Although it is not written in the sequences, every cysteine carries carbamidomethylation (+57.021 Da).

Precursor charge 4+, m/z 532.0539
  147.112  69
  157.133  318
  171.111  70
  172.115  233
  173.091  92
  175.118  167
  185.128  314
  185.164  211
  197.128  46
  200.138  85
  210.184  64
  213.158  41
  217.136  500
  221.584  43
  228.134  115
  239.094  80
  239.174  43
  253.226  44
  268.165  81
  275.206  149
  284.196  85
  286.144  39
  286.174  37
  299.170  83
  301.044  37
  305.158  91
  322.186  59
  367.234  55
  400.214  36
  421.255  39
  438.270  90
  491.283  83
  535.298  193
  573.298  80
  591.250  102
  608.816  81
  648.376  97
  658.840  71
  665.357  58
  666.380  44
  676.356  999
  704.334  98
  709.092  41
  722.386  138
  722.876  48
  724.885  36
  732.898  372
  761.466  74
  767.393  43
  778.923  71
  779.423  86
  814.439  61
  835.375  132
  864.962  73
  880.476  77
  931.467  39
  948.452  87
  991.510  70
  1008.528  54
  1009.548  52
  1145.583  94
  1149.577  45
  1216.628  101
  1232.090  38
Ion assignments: 147.112 = y1, 157.133 = a2, 185.128 = b2, 268.165 = internal-LTA-H2O, 275.206 = y2, 284.196 = b3, 286.174 = internal-LTA, 299.170 = internal-AIN, 322.186 = internal-IAH, 400.214 = internal-TAIN, 491.283 = y4, 573.298 = y9^2+, 608.816 = y10^2+, 665.357 = y11^2+, 722.386 = y12^2+, 767.393 = y6, 778.923 = y13^2+, 779.423 = y13^2+ 13C, 814.439 = y14^2+, 864.962 = y15^2+, 880.476 = y7, 991.510 = y8-NH3, 1008.528 = y8, 1145.583 = y9, 1216.628 = y10
Proposed sequence: LAVLTAINIAHQLFESEKK [0.99]
PTMs: none; Formula: C97H161N25O28; Mass error: -3.7 ppm; Intensity explained: 34%; Cleavages seen: 15 of 18; Protein match: Cell division protein ZapA (NITMOv2_4172, A0A0K2GIV8); Organism: Nitrospira moscoviensis; Order not fixed by the main ion series: L1-A2, F14-E15, S16-E17

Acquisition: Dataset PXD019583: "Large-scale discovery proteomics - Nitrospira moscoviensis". This one is from Nitrospira moscoviensis. The peptides result from digestion with trypsin. Spectra from Q Exactive.